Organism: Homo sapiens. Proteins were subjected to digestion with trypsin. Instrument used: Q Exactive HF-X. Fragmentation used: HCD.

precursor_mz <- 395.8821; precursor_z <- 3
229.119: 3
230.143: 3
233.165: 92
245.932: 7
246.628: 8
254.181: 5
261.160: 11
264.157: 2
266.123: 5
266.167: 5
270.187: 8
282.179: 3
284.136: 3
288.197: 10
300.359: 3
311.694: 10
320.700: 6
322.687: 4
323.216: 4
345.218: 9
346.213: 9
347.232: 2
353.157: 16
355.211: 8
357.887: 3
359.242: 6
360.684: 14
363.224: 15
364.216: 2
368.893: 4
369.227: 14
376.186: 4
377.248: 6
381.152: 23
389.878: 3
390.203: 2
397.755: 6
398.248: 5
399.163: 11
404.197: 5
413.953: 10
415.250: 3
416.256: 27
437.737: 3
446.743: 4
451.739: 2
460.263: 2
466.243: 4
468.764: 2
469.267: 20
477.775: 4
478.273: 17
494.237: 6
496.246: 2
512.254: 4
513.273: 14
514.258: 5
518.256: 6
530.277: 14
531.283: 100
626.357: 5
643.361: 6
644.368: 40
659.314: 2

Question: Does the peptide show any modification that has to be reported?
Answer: Yes, it bears a heavy SILAC label on R1, a heavy SILAC label on R2, phosphorylation on S3 and a SILAC label on K9.

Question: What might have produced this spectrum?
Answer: R[+6.0201]R[+6.0201]S[+79.9663]LDSIDK[+4.0251]
Match confidence: 85%
Could also be: R[+6.0201]R[+6.0201]S[+79.9663]LDSLDK[+4.0251] [5%]
Mass alone cannot separate the I and L versions.

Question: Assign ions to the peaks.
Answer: 246.628 [b3²⁺], 254.181 [b4-H3PO4²⁺], 266.167 [y2], 311.694 [b5-H3PO4²⁺], 355.211 [b6-H3PO4²⁺], 360.684 [b5²⁺], 363.224 [precursor-H3PO4³⁺], 389.878 [precursor-H2O³⁺], 390.203 [precursor-NH3³⁺], 404.197 [b6²⁺], 451.739 [b7-H2O²⁺], 469.267 [b8-H3PO4²⁺], 512.254 [y8²⁺], 518.256 [b8²⁺]

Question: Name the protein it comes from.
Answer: Protein furry homolog-like (FRYL, O94915), residues 2452 to 2460; it is shared, with other genes numbering 1.

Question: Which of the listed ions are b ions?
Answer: b3, b5, b6 and b8.